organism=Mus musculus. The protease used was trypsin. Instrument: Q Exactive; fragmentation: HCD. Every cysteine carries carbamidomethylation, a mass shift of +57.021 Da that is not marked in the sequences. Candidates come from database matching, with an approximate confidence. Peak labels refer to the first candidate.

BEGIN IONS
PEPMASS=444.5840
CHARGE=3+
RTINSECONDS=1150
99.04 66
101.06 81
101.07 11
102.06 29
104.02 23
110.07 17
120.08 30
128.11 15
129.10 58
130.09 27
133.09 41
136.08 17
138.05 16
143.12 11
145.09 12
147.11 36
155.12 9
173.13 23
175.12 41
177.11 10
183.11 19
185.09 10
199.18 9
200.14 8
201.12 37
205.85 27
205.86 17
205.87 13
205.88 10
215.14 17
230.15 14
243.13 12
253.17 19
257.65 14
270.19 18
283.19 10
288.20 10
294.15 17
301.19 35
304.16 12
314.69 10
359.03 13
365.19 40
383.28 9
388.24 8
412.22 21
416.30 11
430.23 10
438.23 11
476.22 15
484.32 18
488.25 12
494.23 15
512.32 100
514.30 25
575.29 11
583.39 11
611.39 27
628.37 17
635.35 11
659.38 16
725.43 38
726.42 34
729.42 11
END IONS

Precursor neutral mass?
1330.730 Da, found by subtracting 1.00728 from the m/z and multiplying the difference by 3.

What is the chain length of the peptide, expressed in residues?
A total of 11 residues.

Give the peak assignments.
- y1, 147.11
- y2, 294.15
- y3, 365.19
- y4, 494.23
- y5 2+, 304.16
- b2, 270.19
- b3, 383.28
- b4, 512.32
- b5, 611.39
- b6, 725.43
- y1-H2O, 129.10
- y1-NH3, 130.09
- y2-CH4SO, 230.15
- y3-CH4SO, 301.19
- y4-CH4SO, 430.23
- y4-H2O, 476.22
- b2-NH3, 253.17
- a4, 484.32
- a5, 583.39
- immonium E, 102.06

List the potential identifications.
{"LRLEVNLQ(deam)AM(ox)K": 0.98}